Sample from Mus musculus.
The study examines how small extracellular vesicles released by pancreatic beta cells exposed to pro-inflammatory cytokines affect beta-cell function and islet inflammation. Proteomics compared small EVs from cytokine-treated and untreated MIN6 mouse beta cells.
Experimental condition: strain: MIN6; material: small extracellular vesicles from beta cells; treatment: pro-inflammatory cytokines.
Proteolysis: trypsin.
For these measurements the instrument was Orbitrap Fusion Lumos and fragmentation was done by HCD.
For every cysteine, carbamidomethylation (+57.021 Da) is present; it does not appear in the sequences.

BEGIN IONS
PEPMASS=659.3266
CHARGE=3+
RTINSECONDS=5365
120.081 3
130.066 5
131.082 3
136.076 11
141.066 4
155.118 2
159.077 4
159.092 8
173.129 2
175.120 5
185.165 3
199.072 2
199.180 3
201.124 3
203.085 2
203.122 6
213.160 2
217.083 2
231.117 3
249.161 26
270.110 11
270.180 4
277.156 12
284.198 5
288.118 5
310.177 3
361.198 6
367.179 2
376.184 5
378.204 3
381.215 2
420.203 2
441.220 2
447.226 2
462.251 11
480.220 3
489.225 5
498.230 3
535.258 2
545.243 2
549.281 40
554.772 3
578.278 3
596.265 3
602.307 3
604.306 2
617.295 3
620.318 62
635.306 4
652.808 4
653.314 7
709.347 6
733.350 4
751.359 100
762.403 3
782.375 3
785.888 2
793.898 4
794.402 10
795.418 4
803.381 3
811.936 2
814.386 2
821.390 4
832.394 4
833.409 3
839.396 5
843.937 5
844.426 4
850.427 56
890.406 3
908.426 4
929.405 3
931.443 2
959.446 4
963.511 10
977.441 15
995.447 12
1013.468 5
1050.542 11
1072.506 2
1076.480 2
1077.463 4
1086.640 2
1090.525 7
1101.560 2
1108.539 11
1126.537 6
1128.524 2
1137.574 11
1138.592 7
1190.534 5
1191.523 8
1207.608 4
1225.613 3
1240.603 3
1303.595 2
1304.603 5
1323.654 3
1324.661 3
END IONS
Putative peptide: LYTSSTWSSLVMASTWR
Match probability: 99%
Modified residues: none
Elemental formula: C89H134N22O27S
Error: +3.6 ppm
Bond coverage: 13 of 16
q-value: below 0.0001
Protein: Galectin-3-binding protein (Lgals3bp, Q07797)
Protein positions: 408-424
Taxon: Mus musculus
Precursor neutral mass: 1974.958 Da
Order taken from the database: L1-Y2, S4-T6
Marked peaks: 175.120 is y1, 361.198 is y2, 462.251 is y3, 549.281 is y4, 620.318 is y5, 751.359 is y6, 376.184 is y6++, 850.427 is y7, 963.511 is y8, 1050.542 is y9, 1137.574 is y10, 1323.654 is y11, 277.156 is b2, 378.204 is b3, 653.314 is b6, 839.396 is b7, 1013.468 is b9, 1126.537 is b10, 1225.613 is b11, 602.307 is y5-H2O, 733.350 is y6-H2O, 367.179 is y6-H2O++, 447.226 is b4-H2O, 635.306 is b6-H2O, 821.390 is b7-H2O, 908.426 is b8-H2O, 995.447 is b9-H2O, 1108.539 is b10-H2O, 1207.608 is b11-H2O, 249.161 is a2, 173.129 is int. SL-CO, 185.165 is int. LV-CO, 201.124 is int. SL, 203.085 is int. MA, 203.122 is int. VM-CO, 213.160 is int. LV, 231.117 is int. VM, 136.076 is Imm-Y, 159.092 is Imm-W, 1324.661 is y11 M+1
Probably mixed in: ASEVGLLLNFM(+15.99)GFHMYK, charge 3, m/z 658.33; its peaks: 159.077 is b2, 288.118 is b3, 310.177 is y2, 441.220 is y3, 578.278 is y4, 929.405 is y7, 1303.595 is y10